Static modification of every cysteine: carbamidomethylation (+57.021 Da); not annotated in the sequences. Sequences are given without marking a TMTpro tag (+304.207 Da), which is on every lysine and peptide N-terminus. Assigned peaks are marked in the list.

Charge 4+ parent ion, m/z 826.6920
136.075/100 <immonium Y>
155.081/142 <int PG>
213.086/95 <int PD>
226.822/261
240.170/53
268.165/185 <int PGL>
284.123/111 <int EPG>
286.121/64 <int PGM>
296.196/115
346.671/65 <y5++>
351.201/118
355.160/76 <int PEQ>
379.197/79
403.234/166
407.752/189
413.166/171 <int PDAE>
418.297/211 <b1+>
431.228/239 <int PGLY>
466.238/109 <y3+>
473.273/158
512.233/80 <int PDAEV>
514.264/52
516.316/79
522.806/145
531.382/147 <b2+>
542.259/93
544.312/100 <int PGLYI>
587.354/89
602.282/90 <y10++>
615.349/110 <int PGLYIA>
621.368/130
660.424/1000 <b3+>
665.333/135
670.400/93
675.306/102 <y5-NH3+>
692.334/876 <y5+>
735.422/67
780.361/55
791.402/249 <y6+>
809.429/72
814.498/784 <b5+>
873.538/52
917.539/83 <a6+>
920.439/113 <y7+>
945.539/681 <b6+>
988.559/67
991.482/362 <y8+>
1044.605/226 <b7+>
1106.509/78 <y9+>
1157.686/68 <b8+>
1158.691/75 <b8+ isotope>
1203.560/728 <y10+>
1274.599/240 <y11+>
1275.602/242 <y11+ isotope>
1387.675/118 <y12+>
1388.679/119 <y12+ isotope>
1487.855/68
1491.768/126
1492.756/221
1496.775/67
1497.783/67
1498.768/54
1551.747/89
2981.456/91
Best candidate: ILEPGMVLTVEPGLYIAPDAEVPEQYR (prob. 99%)
Calculated mass: 3302.7433 Da | Explained intensity: 73% | Bond coverage: 16 of 26 | Order not fixed by the main ion series: P4-G5, T9-Y15, P23-E24, Q25-R27

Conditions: Digest: trypsin. Tandem mass spectra were obtained on Orbitrap Fusion Lumos.